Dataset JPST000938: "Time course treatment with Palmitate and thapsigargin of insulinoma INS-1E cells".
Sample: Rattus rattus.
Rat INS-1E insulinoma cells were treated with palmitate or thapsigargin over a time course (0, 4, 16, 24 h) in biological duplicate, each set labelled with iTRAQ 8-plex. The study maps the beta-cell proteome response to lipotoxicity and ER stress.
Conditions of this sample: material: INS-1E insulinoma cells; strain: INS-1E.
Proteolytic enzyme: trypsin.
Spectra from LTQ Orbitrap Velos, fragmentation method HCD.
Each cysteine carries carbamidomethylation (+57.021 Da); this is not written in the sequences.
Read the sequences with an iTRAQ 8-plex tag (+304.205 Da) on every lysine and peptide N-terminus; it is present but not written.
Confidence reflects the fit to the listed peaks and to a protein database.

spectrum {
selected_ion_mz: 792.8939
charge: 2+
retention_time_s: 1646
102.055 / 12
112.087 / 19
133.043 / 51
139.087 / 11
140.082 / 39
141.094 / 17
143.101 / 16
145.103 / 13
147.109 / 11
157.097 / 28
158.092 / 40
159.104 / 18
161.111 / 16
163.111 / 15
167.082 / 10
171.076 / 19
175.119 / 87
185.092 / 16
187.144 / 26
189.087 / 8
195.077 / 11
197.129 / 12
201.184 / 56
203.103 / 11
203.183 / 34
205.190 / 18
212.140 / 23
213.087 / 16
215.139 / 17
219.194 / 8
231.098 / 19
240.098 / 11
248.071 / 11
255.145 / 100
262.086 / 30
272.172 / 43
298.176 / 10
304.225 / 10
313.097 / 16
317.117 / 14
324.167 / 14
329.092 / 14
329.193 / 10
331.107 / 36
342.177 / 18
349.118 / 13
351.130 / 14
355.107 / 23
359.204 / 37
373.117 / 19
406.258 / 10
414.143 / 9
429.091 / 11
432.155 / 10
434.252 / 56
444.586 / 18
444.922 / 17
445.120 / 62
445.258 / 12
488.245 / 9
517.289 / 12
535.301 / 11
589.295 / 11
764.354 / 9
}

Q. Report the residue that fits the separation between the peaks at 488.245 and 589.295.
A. The gap amounts to 101.050; the matching residue is threonine (T) at residue mass 101.048.

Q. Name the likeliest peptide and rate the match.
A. ETCSTLTESPR
Confidence: 99%

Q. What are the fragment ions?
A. 175.119 [y1] | 272.172 [y2] | 359.204 [y3] | 488.245 [y4] | 589.295 [y5] | 434.252 [b1] | 535.301 [b2] | 158.092 [y1-NH3] | 255.145 [y2-NH3] | 342.177 [y3-NH3] | 517.289 [b2-H2O] | 764.354 [b4-H2O] | 406.258 [a1] | 331.107 [TCS-H2O internal] | 349.118 [TCS internal] | 102.055 [E immonium] | 112.087 [R-NH3 immonium] | 133.043 [C(cam) immonium]

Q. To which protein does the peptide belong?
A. Enhancer of mRNA-decapping protein 4 (Edc4, Q3ZAV8, Rattus norvegicus), residues 842 to 852.

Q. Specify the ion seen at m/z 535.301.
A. For m/z 535.301, the assignment is b2: the first 2 residues (ET), charge 1+.

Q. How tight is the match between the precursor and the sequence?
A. -2.2 ppm, based on a calculated m/z of 792.8957.

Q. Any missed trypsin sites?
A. No missed sites.